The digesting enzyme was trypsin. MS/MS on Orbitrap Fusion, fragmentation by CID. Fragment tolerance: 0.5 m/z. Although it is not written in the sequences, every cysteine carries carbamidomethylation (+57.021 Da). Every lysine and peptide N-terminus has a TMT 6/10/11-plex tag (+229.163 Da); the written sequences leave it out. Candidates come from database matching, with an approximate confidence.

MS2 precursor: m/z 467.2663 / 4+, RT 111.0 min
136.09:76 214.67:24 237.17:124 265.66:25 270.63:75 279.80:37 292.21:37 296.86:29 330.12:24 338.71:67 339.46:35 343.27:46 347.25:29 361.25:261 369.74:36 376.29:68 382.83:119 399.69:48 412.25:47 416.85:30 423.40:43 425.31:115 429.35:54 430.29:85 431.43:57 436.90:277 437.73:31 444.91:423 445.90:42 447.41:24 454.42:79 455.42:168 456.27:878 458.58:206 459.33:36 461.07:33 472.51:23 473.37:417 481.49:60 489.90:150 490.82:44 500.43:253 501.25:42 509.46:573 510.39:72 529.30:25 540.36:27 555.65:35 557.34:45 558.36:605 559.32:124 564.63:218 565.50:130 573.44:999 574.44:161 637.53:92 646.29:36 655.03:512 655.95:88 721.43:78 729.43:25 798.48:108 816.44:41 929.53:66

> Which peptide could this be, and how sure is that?
LSQYQEPLHLPGVR [0.99]

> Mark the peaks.
573.44 = y10++ | 558.36 = b3+ | 509.46 = y9++ | 655.03 = y11++ | 444.91 = y8++ | 361.25 = b4++ | 500.43 = y9-H2O++ | 489.90 = b6++ | 559.32 = b3+ iso1 | 382.83 = y10+++ | 425.31 = b5++ | 430.29 = b2+ | 721.43 = b4+ | 136.09 = Imm-Y | 412.25 = b2-H2O+ | 343.27 = b1+ | 540.36 = b3-H2O+